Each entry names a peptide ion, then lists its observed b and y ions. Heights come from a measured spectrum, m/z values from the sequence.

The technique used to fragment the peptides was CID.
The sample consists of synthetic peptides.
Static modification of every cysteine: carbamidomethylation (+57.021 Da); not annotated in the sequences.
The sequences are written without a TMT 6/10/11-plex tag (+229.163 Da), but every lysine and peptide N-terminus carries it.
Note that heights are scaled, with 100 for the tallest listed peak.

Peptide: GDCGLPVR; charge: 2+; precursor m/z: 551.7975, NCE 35
175.12:15[y1] 287.19:4[b1] 371.24:13[y3]
402.22:93[b2] 484.32:3[y4] 541.35:5[y5]
562.25:3[b3] 619.27:22[b4] 701.38:100[y6]
732.35:85[b5] 816.40:3[y7] 829.41:6[b6]
928.48:31[b7]

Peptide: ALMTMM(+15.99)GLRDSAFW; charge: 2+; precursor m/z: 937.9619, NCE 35
414.29:25[b2] 545.33:25[b3] 683.35:50[b10++]
731.32:50[y12++] 762.38:50[b12++] 777.42:50[b5]
787.86:100[y13++] 835.92:100[b13++]

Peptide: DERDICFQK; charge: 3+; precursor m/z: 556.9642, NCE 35
188.64:1[y1++] 315.67:10[b3++] 326.21:1[y3++]
345.20:61[b1] 373.19:61[b4++] 376.28:33[y1]
406.22:1[y4++] 429.73:3[b5++] 474.24:10[b2]
504.33:32[y2] 509.74:11[b6++] 583.28:8[b7++]
598.33:15[y7++] 647.31:18[b8++] 651.40:38[y3]
662.85:100[y8++] 745.37:6[b4] 811.43:15[y4]
858.45:1[b5] 924.52:19[y5] 1039.54:4[y6]

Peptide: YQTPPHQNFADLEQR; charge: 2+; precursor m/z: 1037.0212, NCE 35
303.18:6[y2] 393.23:16[b1] 432.22:2[y3]
521.29:37[b2] 541.29:3[b7++] 545.30:53[y4]
560.77:1[y9++] 598.31:3[b8++] 622.34:46[b3]
629.30:5[y10++] 660.33:9[y5] 671.84:3[b9++]
677.83:3[y11++] 707.36:4[b10++] 719.39:1[b4]
726.35:14[y12++] 731.37:5[y6] 764.87:10[b11++]
776.88:2[y13++] 821.41:2[b12++] 878.44:9[y7]
885.94:7[b13++] 949.97:2[b14++] 953.50:16[b6]
992.48:19[y8] 1081.56:10[b7] 1120.54:10[y9]
1195.61:5[b8] 1257.60:8[y10] 1342.67:6[b9]
1354.65:16[y11] 1413.71:7[b10] 1451.70:100[y12]
1528.74:46[b11] 1552.75:15[y13] 1641.82:3[b12]
1680.81:5[y14] 1770.86:12[b13] 1898.92:4[b14]

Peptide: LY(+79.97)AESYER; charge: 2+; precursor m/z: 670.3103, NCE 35
304.16:10[y2] 342.15:1[y5++] 343.25:16[b1]
467.22:17[y3] 554.26:95[y4] 586.28:14[b2]
657.32:14[b3] 683.30:6[y5] 754.34:11[y6]
786.36:100[b4] 873.40:15[b5] 997.37:24[y7]
1036.46:10[b6] 1165.50:67[b7]

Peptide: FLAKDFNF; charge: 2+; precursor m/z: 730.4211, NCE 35
377.24:8[b1] 459.81:4[b4++] 490.32:7[b2]
517.33:100[b5++] 561.36:4[b3] 590.86:7[b6++]
899.48:5[y5] 918.62:1[b4] 970.52:8[y6]
1033.64:1[b5] 1083.60:9[y7]